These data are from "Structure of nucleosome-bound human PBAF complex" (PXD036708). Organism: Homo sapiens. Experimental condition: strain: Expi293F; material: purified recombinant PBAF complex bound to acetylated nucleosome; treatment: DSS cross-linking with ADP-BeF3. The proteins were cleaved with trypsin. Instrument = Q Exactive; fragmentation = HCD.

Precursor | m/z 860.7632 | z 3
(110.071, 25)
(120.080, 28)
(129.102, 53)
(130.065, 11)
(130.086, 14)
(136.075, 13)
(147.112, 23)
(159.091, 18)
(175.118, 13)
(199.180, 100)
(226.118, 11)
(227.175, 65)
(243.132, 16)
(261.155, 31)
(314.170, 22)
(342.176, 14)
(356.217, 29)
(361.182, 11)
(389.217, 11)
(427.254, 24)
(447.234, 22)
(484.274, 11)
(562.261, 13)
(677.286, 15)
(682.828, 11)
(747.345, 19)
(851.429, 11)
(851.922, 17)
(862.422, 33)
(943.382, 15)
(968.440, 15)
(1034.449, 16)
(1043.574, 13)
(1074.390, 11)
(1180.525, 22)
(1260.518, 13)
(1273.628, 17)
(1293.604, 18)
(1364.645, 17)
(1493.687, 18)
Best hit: LIQELIHNLFVSVMSHQDDEGR (confidence 0.90)
Formula: C112H178N32O36S | Calculated mass: 2579.2802 Da | Share of listed intensity explained: 36% | Bonds covered: 6 of 21 | Precursor neutral mass: 2579.268 Da | Specificity: one end was not made by the enzyme | Order not fixed by the main ion series: Q3-E4, L5-V11, S12-M14, S15-D19, E20-G21
Peak labels:
(110.071, 25) imm H
(120.080, 28) imm F
(129.102, 53) ?
(130.065, 11) ?
(130.086, 14) ?
(136.075, 13) ?
(147.112, 23) ?
(159.091, 18) ?
(175.118, 13) y1
(199.180, 100) a2
(226.118, 11) ?
(227.175, 65) b2
(243.132, 16) ?
(261.155, 31) ?
(314.170, 22) ?
(342.176, 14) ?
(356.217, 29) int ELI
(361.182, 11) y3
(389.217, 11) ?
(427.254, 24) ?
(447.234, 22) ?
(484.274, 11) b4
(562.261, 13) ?
(677.286, 15) ?
(682.828, 11) ?
(747.345, 19) ?
(851.429, 11) ?
(851.922, 17) ?
(862.422, 33) ?
(943.382, 15) y8
(968.440, 15) ?
(1034.449, 16) ?
(1043.574, 13) ?
(1074.390, 11) ?
(1180.525, 22) ?
(1260.518, 13) y11
(1273.628, 17) ?
(1293.604, 18) ?
(1364.645, 17) ?
(1493.687, 18) ?